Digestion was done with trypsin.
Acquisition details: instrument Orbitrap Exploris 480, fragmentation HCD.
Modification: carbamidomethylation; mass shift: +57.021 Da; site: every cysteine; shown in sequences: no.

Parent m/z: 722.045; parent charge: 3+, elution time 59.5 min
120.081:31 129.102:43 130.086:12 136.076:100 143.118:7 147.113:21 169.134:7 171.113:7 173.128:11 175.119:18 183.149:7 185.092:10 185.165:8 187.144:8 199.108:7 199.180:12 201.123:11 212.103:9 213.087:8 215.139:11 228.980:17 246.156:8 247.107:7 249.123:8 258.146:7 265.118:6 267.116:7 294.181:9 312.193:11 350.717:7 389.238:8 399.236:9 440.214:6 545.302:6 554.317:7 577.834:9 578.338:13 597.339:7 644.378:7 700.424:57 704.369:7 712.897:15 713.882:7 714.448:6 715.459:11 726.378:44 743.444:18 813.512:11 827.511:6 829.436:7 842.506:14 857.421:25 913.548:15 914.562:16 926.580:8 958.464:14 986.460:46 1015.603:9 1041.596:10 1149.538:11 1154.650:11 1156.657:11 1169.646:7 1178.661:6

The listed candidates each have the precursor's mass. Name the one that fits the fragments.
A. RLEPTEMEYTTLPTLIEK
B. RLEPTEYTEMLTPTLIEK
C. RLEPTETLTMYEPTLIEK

A - RLEPTEMEYTTLPTLIEK.

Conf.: 99%
Matched peaks: 129.102: y1-H2O+ | 130.086: y1-NH3+ | 136.076: immonium Y | 147.113: y1+ | 171.113: int. PT-CO | 187.144: int. TL-CO | 199.108: int. PT | 215.139: int. TL | 247.107: int. YT-H2O | 258.146: y2-H2O+ | 265.118: int. YT | 294.181: int. TLP-H2O | 312.193: int. TLP | 350.717: y6++ | 389.238: y3+ | 399.236: b3+ | 554.317: int. PTLIE | 597.339: b5+ | 700.424: y6+ | 726.378: b6+ | 813.512: y7+ | 857.421: b7+ | 914.562: y8+ | 958.464: a8+ | 986.460: b8+ | 1015.603: y9+ | 1149.538: b9+ | 1178.661: y10+